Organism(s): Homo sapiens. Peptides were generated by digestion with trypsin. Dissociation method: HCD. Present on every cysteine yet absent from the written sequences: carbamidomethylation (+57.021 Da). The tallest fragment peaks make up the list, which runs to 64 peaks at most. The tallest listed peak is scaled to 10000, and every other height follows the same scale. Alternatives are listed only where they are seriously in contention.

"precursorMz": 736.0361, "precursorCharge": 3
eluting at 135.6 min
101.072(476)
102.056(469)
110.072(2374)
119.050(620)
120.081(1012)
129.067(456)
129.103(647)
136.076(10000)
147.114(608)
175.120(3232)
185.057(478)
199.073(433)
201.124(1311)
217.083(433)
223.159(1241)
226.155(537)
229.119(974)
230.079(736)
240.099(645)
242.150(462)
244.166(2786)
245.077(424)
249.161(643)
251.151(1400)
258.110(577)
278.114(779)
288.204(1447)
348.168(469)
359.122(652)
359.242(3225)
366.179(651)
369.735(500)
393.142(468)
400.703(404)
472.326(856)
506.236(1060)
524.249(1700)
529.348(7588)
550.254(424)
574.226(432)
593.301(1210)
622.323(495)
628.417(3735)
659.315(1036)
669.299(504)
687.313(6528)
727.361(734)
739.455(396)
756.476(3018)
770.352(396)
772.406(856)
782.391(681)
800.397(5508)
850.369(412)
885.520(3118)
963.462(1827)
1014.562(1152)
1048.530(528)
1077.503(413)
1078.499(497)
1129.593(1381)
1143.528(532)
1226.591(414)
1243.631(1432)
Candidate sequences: {"HIDSAYLYNN(+0.98)EEQVGLAIR": "98%"}
PTMs: deamidation on N10; Elemental formula: C97H148N26O33; Matched intensity: 85%; Protein's organism: Homo sapiens; Neutral mass: 2205.086 Da
Annotation: 136.076 immonium Y, 529.348 y5+, 687.313 b6+, 800.397 b7+, 628.417 y6+, 175.120 y1+, 359.242 y3+, 885.520 y8+, 756.476 y7+, 110.072 immonium H, 963.462 b8+, 524.249 b5+, 288.204 y2+, 1243.631 y11+, 251.151 b2+, 1129.593 y10+, 201.124 internal ID-CO, 223.159 a2+, 1014.562 y9+, 506.236 b5-H2O+, 659.315 a6+, 229.119 internal ID, 472.326 y4+, 772.406 a7+, 278.114 internal YN, 230.079 internal NN(+0.98), 782.391 b7-H2O+, 359.122 internal NN(+0.98)E, 366.179 b3+, 240.099 internal EQ-H2O, 258.110 internal EQ, 669.299 b6-H2O+, 1078.499 b9+ 13C, 622.323 y11++, 101.072 immonium Q, 102.056 immonium E, 348.168 b3-H2O+, 393.142 internal YNN(+0.98), 242.150 internal GLA, 217.083 internal N(+0.98)E-CO, 245.077 internal N(+0.98)E, 1077.503 b9+, 400.703 b7++, 739.455 y7-NH3+